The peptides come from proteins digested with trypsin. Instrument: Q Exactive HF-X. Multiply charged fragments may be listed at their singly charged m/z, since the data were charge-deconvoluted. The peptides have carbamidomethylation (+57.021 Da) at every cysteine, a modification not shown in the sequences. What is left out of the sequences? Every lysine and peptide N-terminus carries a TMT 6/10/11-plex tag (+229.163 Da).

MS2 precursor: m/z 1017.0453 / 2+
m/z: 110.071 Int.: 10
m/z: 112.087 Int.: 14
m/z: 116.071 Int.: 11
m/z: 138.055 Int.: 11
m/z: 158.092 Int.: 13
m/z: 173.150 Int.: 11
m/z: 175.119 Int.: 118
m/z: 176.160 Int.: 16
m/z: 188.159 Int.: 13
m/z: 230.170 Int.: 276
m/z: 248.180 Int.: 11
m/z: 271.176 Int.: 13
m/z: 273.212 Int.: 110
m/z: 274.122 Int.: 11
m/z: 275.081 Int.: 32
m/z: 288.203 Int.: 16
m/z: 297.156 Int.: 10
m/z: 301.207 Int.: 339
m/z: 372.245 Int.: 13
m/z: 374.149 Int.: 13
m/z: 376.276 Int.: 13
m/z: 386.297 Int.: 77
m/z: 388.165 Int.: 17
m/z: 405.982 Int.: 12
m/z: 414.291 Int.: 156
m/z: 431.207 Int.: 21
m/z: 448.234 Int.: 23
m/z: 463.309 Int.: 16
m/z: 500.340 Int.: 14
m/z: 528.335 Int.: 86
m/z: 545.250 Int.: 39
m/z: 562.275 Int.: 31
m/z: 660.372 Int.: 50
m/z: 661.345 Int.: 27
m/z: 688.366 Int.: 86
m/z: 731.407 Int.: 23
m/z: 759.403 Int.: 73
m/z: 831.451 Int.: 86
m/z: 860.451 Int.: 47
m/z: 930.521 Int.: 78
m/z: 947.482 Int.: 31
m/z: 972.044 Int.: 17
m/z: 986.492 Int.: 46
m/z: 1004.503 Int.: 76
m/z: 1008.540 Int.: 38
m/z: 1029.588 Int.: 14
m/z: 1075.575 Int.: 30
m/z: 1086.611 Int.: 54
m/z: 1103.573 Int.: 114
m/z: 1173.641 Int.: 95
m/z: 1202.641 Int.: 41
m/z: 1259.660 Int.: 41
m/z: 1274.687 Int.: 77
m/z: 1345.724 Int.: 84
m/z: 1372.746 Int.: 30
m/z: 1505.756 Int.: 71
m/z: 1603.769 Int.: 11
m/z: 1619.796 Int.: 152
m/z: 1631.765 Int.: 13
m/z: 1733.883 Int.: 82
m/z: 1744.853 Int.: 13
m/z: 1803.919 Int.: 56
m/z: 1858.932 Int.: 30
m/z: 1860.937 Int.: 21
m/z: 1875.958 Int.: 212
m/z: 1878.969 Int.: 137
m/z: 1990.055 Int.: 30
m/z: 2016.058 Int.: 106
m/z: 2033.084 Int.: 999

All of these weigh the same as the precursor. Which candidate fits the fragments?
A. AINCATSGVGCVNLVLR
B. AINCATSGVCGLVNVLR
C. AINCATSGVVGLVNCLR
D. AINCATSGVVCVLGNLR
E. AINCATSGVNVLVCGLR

C

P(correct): 99%
Fragment assignments: 175.119 is y1, 288.203 is y2, 448.234 is y3, 562.275 is y4, 661.345 is y5, 831.451 is y7, 930.521 is y8, 1029.588 is y9, 1086.611 is y10, 1173.641 is y11, 1274.687 is y12, 1345.724 is y13, 1505.756 is y14, 1619.796 is y15, 301.207 is b1, 414.291 is b2, 528.335 is b3, 688.366 is b4, 759.403 is b5, 860.451 is b6, 947.482 is b7, 1004.503 is b8, 1103.573 is b9, 1202.641 is b10, 1259.660 is b11, 1372.746 is b12, 158.092 is y1-NH3, 271.176 is y2-NH3, 431.207 is y3-NH3, 545.250 is y4-NH3, 986.492 is b8-H2O, 273.212 is a1, 386.297 is a2, 500.340 is a3, 660.372 is a4, 731.407 is a5, 1075.575 is a9, 1008.540 is prec-NH3^2, 2033.084 is prec, 274.122 is int. CL, 275.081 is int. NC, 374.149 is int. VNC, 388.165 is int. INC, 112.087 is R-NH3 immonium, 230.170 is whole tag